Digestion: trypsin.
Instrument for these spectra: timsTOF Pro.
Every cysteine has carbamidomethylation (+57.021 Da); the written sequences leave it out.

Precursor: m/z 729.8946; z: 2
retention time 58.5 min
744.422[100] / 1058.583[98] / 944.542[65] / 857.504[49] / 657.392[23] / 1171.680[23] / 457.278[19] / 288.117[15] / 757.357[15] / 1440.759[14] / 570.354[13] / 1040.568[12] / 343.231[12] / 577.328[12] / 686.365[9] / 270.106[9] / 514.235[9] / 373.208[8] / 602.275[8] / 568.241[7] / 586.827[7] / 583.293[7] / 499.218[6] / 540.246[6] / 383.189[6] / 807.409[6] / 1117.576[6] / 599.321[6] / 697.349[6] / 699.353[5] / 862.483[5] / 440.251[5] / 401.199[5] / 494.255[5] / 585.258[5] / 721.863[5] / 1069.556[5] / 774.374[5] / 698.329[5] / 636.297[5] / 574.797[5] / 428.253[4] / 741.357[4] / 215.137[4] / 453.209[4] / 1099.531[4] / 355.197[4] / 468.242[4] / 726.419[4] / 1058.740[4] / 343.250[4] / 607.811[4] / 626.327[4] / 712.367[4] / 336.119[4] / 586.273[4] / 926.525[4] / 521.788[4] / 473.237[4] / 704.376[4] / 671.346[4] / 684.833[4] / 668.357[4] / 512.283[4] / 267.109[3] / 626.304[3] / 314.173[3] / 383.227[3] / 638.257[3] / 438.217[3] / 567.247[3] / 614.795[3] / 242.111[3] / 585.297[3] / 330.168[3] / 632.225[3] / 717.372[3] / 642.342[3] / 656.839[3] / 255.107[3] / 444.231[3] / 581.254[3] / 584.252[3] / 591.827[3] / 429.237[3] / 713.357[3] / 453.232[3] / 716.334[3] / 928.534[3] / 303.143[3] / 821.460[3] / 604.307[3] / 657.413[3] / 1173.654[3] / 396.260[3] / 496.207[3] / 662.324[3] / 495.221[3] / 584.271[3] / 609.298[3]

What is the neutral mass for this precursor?
Subtract 1.00728 from the m/z and multiply the result by 2: 1457.775 Da.

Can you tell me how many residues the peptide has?
14 residues in total.

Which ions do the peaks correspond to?
270.11: b(3)-H2O; 288.12: b(3); 343.23: y(3); 373.21: a(4); 383.19: b(4)-H2O; 401.20: b(4); 440.25: y(4)-NH3; 457.28: y(4); 570.35: y(5); 577.33: y(11)-H2O(2+); 584.27: b(6)-H2O; 585.26: b(6)-NH3; 602.28: b(6); 642.34: y(12)-NH3(2+); 657.39: y(6); 697.35: b(7)-H2O; 698.33: b(7)-NH3; 726.42: y(7)-H2O; 744.42: y(7); 857.50: y(8); 926.53: y(9)-H2O; 944.54: y(9); 1040.57: y(10)-H2O; 1058.58: y(10); 1099.53: b(11)-NH3; 1171.68: y(11)

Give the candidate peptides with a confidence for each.
ASEINSLSSLNPVK
Reliability: 0.99

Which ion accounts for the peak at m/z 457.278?
Assignment for m/z 457.278: y(4), i.e. the last 4 residues (NPVK), charge 1+.